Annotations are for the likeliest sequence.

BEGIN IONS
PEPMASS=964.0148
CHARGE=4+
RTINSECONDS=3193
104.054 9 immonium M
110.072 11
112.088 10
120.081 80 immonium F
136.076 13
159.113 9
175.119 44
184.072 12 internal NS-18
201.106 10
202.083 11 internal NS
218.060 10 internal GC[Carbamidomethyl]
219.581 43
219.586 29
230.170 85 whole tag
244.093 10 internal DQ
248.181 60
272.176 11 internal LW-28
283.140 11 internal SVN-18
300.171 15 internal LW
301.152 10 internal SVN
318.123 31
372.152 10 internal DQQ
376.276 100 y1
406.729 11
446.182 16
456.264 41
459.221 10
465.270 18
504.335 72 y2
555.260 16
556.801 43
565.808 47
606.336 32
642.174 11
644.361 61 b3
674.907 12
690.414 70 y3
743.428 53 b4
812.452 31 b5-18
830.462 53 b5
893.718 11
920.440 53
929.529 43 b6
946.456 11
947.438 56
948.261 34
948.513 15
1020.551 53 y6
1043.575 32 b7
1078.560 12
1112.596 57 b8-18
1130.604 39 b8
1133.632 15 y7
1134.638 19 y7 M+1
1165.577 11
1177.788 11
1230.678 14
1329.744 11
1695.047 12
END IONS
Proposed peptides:
- [TMT6plex]-IWDVSVNSVVSTFPMGSTVLDQQLGC[Carbamidomethyl]LWQK[TMT6plex] (prob. 90%)
Molecular formula: C168[13C]8H276N40[15N]2O50S2
Error: +7.9 ppm
Matched intensity: 56%
Backbone bonds with an ion: 11 of 29
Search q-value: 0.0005
Observed mass: 3852.030 Da
Order not shown by the fragments: I1-D3, V9-Q23, G25-L27

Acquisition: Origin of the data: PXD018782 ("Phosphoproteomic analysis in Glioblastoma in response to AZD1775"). Origin (species): Homo sapiens. Protease for the digest: trypsin. Tandem mass spectra were obtained by HCD.